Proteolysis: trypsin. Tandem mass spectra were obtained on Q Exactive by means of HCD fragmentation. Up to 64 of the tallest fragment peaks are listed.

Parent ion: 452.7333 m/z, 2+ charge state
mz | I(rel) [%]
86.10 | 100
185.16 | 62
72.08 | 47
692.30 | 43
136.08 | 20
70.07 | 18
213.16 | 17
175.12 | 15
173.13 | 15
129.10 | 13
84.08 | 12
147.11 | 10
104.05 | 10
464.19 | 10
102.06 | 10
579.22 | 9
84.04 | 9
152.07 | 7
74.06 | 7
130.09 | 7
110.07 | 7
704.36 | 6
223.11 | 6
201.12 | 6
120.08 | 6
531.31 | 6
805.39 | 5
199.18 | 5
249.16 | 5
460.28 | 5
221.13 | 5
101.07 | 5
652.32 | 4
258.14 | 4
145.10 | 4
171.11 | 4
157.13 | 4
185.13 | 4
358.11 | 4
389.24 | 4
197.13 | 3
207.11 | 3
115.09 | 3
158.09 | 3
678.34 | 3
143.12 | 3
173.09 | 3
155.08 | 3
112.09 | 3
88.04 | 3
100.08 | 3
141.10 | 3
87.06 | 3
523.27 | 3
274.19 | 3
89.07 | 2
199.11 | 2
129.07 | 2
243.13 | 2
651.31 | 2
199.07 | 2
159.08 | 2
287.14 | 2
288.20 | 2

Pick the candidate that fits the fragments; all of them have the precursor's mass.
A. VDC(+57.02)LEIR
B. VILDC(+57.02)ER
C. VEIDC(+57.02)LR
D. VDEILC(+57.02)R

Option B. Matches (b and y ions) = 3 for A, 6 for B, 3 for C and 2 for D.

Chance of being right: 0.99
Peak labels: Imm-V at 72.08, Imm-E-H2O at 84.04, Imm-L/I at 86.10, Imm-D at 88.04, Imm-E at 102.06, Imm-R-NH3 at 112.09, y1-NH3 at 158.09, y1 at 175.12, a2 at 185.16, b2 at 213.16, y2-NH3 at 287.14, y3 at 464.19, y4 at 579.22, y5 at 692.30, y6 at 805.39